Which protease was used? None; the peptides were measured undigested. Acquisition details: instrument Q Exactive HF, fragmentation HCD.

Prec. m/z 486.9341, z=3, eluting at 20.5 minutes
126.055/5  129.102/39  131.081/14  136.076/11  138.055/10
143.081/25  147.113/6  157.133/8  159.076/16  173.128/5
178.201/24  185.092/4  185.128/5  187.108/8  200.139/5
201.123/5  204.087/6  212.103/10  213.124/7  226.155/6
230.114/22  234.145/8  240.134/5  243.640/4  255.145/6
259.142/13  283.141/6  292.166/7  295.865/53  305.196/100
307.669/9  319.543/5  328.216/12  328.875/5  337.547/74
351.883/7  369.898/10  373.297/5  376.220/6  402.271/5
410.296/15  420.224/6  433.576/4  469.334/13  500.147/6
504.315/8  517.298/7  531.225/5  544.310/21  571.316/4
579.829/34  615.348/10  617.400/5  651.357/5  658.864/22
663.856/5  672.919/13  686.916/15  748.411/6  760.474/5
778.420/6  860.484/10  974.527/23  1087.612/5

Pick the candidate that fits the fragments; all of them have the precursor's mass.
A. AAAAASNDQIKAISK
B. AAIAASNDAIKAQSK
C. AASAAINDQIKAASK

The answer is AASAAINDQIKAASK, option C. Matched fragment ions of the b and y series: 4 for A, 6 for B and 14 for C.

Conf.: secure
Matched peaks: [(129.102, "y1-H2O"), (143.081, "b2"), (147.113, "y1"), (212.103, "b3-H2O"), (230.114, "b3"), (234.145, "y2"), (283.141, "b4-H2O"), (376.220, "y4"), (504.315, "y5"), (544.310, "y10^2"), (571.316, "y11-NH3^2"), (579.829, "y11^2"), (615.348, "y12^2"), (617.400, "y6"), (658.864, "y13^2"), (860.484, "y8"), (974.527, "y9"), (1087.612, "y10")]